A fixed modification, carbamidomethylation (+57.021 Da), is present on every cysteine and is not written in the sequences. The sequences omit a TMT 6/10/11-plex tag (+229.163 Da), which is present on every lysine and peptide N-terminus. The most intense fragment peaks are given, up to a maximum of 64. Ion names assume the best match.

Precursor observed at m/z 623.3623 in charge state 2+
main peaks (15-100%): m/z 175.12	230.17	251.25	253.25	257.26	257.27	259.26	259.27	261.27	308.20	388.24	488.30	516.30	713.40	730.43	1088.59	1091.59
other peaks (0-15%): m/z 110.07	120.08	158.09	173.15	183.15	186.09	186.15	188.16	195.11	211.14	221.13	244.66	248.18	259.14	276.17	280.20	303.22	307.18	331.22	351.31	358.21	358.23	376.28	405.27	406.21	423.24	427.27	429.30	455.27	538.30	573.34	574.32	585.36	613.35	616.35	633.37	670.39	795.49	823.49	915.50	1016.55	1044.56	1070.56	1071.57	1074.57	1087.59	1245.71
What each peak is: {"y1 +R": 175.12, "y2 +T": 276.17, "y3 +F": 423.24, "y5 +PI": 633.37, "y6 +P": 730.43, "y8 +GQ": 915.50, "b1 +T": 331.22, "b2 +G": 388.24, "b3 +Q": 516.30, "b4 +P": 613.35, "b6 +PI": 823.49, "y1-NH3": 158.09, "y2-NH3": 259.14, "y3-NH3": 406.21, "y5-NH3": 616.35, "y6-NH3": 713.40, "a1": 303.22, "a3": 488.30, "a4": 585.36, "a6": 795.49, "parent": 1245.71, "int(PPI)": 308.20, "int(PIF)": 358.21, "int(PPIF)": 455.27, "Imm-F": 120.08, "cleaved tag": 230.17}
Candidate sequences: {"TGQPPIFTR": 0.99}
PTMs: only the fixed ones | Molecular formula: C54[13C]4H93N14[15N]O15 | Calculated monoisotopic mass: 1244.7080 Da | Precursor error: +1.6 ppm | Intensity explained: 42% | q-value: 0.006 | Residues the ladder does not order: P5-I6

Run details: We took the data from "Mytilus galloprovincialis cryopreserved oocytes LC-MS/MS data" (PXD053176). Origin (species): Mytilus galloprovincialis. Recorded for this sample: material: oocytes; multiplexed conditions: seawater control, DMSO 1.5 M, ethylene glycol 1.5 M, each cryoprotectant with flash freezing or monitored slow freezing; fraction: 6. Proteins were proteolysed with trypsin. Instrument for these spectra: LTQ Orbitrap Elite.